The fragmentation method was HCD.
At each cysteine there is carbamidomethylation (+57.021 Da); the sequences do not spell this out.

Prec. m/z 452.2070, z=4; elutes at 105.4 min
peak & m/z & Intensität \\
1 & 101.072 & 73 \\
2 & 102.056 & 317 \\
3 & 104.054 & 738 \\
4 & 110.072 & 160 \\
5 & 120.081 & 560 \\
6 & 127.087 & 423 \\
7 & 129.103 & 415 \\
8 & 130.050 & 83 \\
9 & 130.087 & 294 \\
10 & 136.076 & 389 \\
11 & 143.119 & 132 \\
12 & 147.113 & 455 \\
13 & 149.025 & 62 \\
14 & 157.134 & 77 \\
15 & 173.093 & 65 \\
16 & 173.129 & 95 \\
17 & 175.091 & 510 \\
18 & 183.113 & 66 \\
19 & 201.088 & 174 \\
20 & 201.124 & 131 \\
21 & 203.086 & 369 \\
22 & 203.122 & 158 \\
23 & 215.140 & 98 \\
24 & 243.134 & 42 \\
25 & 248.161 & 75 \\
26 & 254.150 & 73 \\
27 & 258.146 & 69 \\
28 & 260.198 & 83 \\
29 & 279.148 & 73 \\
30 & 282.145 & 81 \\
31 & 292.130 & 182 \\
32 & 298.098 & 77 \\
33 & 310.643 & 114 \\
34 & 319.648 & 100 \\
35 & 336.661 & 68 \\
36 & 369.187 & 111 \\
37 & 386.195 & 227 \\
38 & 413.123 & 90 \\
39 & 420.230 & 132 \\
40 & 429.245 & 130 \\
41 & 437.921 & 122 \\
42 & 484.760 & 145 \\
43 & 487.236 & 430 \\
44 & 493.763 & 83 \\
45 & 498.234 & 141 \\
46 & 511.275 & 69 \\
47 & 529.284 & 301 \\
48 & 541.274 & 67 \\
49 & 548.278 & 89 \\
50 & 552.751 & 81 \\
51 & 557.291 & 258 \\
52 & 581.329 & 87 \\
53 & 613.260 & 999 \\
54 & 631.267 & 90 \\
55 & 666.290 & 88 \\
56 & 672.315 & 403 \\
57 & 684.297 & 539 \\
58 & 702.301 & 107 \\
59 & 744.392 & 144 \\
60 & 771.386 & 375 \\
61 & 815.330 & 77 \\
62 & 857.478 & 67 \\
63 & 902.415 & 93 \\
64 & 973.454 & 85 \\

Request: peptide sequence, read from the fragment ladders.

In neutral form, the 4+ precursor at m/z 452.2070 has a mass of 1804.799 Da.

The y-ion series, read from the C-terminus, with a start of 19.018 (water plus a proton):
y1 147.113: +128.095 = K
y2 260.198: +113.085 = L/I
y3 420.230: +160.032 = C(+57.02)
y4 557.291: +137.061 = H
y5 672.315: +115.024 = D
y6 771.386: +99.071 = V
y7 902.415: +131.029 = M
y8 973.454: +71.039 = A
Step from the last y ion to MH+: 832.35 = residues left unassigned

b series (read from the N-terminus; start 1.007, a proton):
b 631.267: +630.260 = residues left unassigned
b 702.301: +71.034 = A

From b 702.301, y 973.454 and the neutral mass: 131.06 = M

Together the steps give <gap 630.260>AMAMVDHCLK, with each open stretch written as its mass. I and L are not distinguished.

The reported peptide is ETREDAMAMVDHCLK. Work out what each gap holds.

630.260 Da is ETRED, whose residues add up to 630.261.
Total: 1804.791 Da calculated, 1804.799 Da from the precursor.

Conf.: 99%
Ions assigned: 147.113 is y1, 260.198 is y2, 420.230 is y3, 557.291 is y4, 279.148 is y4++, 672.315 is y5, 336.661 is y5++, 771.386 is y6, 386.195 is y6++, 902.415 is y7, 973.454 is y8, 487.236 is y8++, 552.751 is y9++, 631.267 is b5, 702.301 is b6, 129.103 is y1-H2O, 130.087 is y1-NH3, 369.187 is b3-H2O, 498.234 is b4-H2O, 613.260 is b5-H2O, 684.297 is b6-H2O, 815.330 is b7-H2O, 102.056 is a1, 175.091 is AM-CO internal, 203.086 is AM internal, 298.098 is HC internal, 413.123 is DHC internal, 104.054 is immonium M, 110.072 is immonium H